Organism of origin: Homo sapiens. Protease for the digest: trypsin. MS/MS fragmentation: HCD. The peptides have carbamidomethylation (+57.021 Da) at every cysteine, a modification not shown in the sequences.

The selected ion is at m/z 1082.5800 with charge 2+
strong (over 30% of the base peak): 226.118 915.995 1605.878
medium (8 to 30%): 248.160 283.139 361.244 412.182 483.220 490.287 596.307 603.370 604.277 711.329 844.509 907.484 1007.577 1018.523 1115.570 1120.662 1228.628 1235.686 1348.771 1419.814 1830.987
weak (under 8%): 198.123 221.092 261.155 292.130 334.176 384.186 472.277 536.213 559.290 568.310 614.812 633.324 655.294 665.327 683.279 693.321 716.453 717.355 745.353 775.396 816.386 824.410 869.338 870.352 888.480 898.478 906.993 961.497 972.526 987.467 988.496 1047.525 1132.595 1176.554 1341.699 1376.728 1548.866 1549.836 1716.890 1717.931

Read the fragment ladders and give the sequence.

Precursor at m/z 1082.5800 and 2+, hence neutral mass 2163.145 Da.

y series from the C-terminal end, starting value H2O + H+ (19.018):
y2 248.160: +229.142 = a gap, perhaps K + T
y3 361.244: +113.084 = L/I
y4 490.287: +129.043 = E
y5 603.370: +113.083 = L/I
y6 716.453: +113.083 = L/I
y7 844.509: +128.056 = Q
y8 1007.577: +163.068 = Y
y9 1120.662: +113.085 = L/I
y10 1235.686: +115.024 = D
y11 1348.771: +113.085 = L/I
y12 1419.814: +71.043 = A
y13 1548.866: +129.052 = E
y14 1605.878: +57.012 = G
y16 1830.987: +225.109 = a gap, perhaps P + Q
Difference between MH+ and the last y ion: 333.17 = a gap, perhaps F + W

b-ion ladder, read starting at the N-terminus, from a single proton (1.007):
b2 221.092: +220.085 = a gap, perhaps G + Y
b3 334.176: +113.084 = L/I
b5 559.290: +225.114 = a gap, perhaps P + Q
b ion 745.353: +186.063 = a gap, perhaps W, or A + D, or E + G
b ion 816.386: +71.033 = A

The steps fix <220.085>L<225.114>GEALDLYQLLEL<229.142>, where a mass stands for residues that they leave open. I and L are not distinguished.

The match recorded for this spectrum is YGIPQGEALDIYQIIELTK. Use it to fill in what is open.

YG weighs 220.085, for the gap of 220.085.
PQ weighs 225.111, for the gap of 225.114.
TK weighs 229.143, for the gap of 229.142.
Peptide mass: 2163.146 Da (calculated).

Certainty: 99%
Annotated peaks:
mz,ion
915.995,y16++
226.118,internal PQ
1605.878,y14
1235.686,y10
1007.577,y8
1348.771,y11
412.182,internal PQGE
1419.814,y12
490.287,y4
603.370,y5
907.484,y16-NH3++
1120.662,y9
1830.987,y16
596.307,internal PQGEAL
248.160,y2
361.244,y3
483.220,internal PQGEA
844.509,y7
283.139,internal PQG
221.092,b2
1548.866,y13
716.453,y6
198.123,internal PQ-CO
717.355,a7
972.526,y17++
1716.890,y15-NH3
816.386,b8
334.176,b3
906.993,y16-H2O++
472.277,y4-H2O
292.130,internal YQ
745.353,b7
559.290,b5